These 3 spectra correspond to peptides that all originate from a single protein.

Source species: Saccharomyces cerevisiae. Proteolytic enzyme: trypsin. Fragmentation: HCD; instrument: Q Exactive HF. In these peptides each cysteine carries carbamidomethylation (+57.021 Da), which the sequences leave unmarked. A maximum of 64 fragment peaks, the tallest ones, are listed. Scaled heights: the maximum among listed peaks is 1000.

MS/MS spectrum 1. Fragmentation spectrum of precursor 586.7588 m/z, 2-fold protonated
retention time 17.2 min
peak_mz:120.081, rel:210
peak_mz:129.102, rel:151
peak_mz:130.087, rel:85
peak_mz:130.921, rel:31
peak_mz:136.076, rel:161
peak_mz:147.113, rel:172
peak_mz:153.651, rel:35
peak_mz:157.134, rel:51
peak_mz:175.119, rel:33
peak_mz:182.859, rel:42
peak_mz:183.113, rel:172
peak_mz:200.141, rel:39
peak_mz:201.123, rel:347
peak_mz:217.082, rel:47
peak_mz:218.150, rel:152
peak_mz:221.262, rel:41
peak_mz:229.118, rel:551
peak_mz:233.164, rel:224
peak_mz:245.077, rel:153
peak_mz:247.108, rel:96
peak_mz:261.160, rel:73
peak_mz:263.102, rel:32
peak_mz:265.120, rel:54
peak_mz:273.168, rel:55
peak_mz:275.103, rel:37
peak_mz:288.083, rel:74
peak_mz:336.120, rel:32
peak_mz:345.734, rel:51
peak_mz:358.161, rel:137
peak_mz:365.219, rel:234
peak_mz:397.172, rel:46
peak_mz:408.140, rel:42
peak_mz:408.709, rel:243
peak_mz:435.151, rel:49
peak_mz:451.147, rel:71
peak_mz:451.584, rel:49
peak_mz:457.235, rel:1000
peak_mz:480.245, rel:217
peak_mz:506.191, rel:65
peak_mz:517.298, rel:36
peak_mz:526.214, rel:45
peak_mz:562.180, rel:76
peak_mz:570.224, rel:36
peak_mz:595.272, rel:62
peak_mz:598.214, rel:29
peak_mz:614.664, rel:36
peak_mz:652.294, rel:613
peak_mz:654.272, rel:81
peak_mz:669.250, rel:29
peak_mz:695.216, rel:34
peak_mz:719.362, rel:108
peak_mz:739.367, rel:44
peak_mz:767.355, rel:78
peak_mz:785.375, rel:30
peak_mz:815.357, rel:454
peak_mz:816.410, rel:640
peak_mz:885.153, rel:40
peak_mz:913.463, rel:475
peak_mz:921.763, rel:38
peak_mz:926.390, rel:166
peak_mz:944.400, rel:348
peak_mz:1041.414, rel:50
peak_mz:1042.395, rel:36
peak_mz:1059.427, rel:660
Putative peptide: IDEYGDDFAK
Reliability: 99%
Peak annotations:
ion	m/z
y1+	147.11
y2+	218.15
y3+	365.22
y4+	480.25
y5+	595.27
y6+	652.29
y7+	815.36
y8+	944.40
y9+	1059.43
b2+	229.12
b3+	358.16
y1-H2O+	129.10
y1-NH3+	130.09
y2-H2O+	200.14
y8-H2O+	926.39
y9-H2O+	1041.41
y9-NH3+	1042.40
a2+	201.12
internal DE-CO	217.08
internal DE	245.08
internal DF	263.10
internal GDD	288.08
internal YGD	336.12
internal DEY	408.14
internal GDDF	435.15
internal YGDD	451.15
immonium F	120.08
immonium Y	136.08

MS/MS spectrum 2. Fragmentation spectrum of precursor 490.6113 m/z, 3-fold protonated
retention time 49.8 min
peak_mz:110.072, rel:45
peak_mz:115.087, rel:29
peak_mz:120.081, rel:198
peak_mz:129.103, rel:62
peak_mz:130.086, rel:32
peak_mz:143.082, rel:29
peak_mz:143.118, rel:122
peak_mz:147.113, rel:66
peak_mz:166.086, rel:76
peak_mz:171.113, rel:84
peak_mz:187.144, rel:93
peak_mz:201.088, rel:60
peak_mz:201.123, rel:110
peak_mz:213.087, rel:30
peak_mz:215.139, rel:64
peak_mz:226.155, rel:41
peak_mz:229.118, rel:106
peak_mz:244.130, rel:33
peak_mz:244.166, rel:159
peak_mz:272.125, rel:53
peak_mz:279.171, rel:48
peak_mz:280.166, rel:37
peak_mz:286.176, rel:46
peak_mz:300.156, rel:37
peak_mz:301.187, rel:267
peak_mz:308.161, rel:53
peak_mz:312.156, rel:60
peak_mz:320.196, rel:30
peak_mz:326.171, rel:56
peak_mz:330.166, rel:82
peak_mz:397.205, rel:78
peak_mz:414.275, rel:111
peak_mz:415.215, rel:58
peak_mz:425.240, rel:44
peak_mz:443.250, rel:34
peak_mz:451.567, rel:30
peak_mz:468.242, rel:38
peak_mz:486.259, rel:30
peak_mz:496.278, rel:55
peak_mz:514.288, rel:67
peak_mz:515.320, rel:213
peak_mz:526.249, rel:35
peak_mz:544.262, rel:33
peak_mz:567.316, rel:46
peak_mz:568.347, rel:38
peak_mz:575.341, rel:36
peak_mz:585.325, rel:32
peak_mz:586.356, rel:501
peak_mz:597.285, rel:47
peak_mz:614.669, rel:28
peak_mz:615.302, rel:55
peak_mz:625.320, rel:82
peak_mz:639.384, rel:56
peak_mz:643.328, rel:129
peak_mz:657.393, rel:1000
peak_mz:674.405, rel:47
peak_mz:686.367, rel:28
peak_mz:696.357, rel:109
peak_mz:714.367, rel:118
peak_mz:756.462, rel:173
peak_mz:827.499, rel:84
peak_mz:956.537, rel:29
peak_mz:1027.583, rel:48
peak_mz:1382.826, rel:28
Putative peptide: VETLAEAVAATLGPK
Reliability: 99%
Peak annotations:
ion	m/z
y1+	147.11
y2+	244.17
y3+	301.19
y4+	414.28
y5+	515.32
y6+	586.36
y7+	657.39
y8+	756.46
y9+	827.50
y10+	956.54
y11+	1027.58
b2+	229.12
b3+	330.17
b4+	443.25
b5+	514.29
b6+	643.33
b7+	714.37
y1-H2O+	129.10
y1-NH3+	130.09
y2-H2O+	226.16
y6-H2O+	568.35
y7-H2O+	639.38
y7-H2O++	320.20
b3-H2O+	312.16
b4-H2O+	425.24
b5-H2O+	496.28
b6-H2O+	625.32
b7-H2O+	696.36
a2+	201.12
a7+	686.37
internal AA-CO	115.09
internal AA	143.08
internal AV-CO	143.12
internal AV	171.11
internal TL-CO	187.14
internal AE	201.09
internal TL	215.14
internal AAT	244.13
internal AEA	272.13
internal TLA	286.18
internal EAV	300.16

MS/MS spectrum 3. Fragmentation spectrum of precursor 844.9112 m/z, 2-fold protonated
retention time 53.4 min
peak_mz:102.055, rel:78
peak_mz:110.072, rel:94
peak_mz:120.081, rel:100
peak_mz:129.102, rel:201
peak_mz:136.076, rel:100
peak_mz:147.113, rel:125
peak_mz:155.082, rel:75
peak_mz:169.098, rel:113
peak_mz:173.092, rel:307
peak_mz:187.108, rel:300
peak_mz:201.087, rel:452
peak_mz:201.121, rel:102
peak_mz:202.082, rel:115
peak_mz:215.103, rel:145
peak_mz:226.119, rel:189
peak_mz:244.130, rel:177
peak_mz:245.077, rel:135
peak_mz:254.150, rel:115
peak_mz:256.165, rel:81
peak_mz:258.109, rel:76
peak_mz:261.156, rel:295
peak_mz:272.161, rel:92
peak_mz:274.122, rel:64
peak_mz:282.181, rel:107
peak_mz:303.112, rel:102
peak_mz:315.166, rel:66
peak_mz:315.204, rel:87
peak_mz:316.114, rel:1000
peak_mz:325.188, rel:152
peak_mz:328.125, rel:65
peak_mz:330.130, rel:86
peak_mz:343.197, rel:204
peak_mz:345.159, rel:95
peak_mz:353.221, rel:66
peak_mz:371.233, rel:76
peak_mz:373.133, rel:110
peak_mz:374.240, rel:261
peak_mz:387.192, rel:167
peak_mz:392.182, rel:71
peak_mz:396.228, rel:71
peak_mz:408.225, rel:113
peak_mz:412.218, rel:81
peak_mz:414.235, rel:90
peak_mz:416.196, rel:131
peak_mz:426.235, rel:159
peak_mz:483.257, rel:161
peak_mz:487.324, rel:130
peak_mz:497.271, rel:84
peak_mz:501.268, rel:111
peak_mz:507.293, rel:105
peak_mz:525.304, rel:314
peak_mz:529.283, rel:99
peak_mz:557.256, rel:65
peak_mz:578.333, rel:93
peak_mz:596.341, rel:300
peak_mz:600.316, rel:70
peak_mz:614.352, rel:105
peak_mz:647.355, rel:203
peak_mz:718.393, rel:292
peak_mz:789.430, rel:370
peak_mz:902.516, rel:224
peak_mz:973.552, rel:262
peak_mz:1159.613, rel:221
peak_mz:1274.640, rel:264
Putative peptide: AEDVDGEALAACILNK
Reliability: 99%
Peak annotations:
ion	m/z
y1+	147.11
y2+	261.16
y3+	374.24
y4+	487.32
y5+	647.36
y6+	718.39
y7+	789.43
y8+	902.52
y9+	973.55
y11+	1159.61
y12+	1274.64
b2+	201.09
b3+	316.11
y1-H2O+	129.10
y2-NH3+	244.13
a2+	173.09
internal DV-CO	187.11
internal DV	215.10
internal ED	245.08
internal ALA	256.17
internal GEA	258.11
internal CI	274.12
internal AAC	303.11
internal DVD	330.13
internal ACI	345.16
internal DGEA	373.13
internal LAAC	416.20
immonium E	102.06

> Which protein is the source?
Heat shock protein 60, mitochondrial (HSP60, P19882).

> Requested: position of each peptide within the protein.
VETLAEAVAATLGPK (41-55), AEDVDGEALAACILNK (272-287), IDEYGDDFAK (492-501).

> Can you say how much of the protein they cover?
7% of the protein: 41 of 572 residues.